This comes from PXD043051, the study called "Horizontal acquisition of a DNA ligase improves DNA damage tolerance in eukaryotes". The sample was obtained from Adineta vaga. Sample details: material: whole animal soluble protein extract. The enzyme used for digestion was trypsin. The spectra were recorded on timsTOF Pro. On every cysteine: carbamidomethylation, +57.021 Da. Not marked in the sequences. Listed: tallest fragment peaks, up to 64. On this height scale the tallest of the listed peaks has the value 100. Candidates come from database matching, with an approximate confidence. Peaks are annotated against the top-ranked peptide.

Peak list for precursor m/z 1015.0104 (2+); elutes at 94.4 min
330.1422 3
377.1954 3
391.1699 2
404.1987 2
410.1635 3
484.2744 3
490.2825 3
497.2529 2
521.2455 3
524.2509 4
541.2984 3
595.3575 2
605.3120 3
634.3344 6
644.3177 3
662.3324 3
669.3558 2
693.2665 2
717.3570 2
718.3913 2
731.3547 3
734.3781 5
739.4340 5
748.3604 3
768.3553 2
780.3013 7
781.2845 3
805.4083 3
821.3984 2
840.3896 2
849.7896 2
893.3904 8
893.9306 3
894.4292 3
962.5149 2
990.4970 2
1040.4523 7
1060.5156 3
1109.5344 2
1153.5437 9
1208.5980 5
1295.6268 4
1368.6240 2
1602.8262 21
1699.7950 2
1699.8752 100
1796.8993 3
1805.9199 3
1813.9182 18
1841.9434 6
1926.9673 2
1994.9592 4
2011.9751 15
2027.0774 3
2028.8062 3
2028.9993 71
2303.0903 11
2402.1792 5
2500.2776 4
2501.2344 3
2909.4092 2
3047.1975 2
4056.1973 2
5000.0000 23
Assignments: 377.1954 y3, 490.2825 y4, 605.3120 y5, 718.3913 y6, 1109.5344 y9, 1208.5980 y10, 1295.6268 y11, 1602.8262 y14, 1699.8752 y15, 1813.9182 y16, 330.1422 b3, 524.2509 b5, 734.3781 b7, 1796.8993 y16-NH3, 410.1635 b4-NH3, 717.3570 b7-NH3, 2028.9993 prec
Suggested sequence: TNNPPPISVDEFLDIMAR
Match probability: 99%
Other contenders: n/a
Mods: none; Precursor error: +3.8 ppm; From protein: CCR4-NOT transcription complex subunit 1 (JYZ213_LOCUS12718, A0A814CE08); Order not shown by the fragments: T1-N2, P6-I7, D10-F12, M16-R18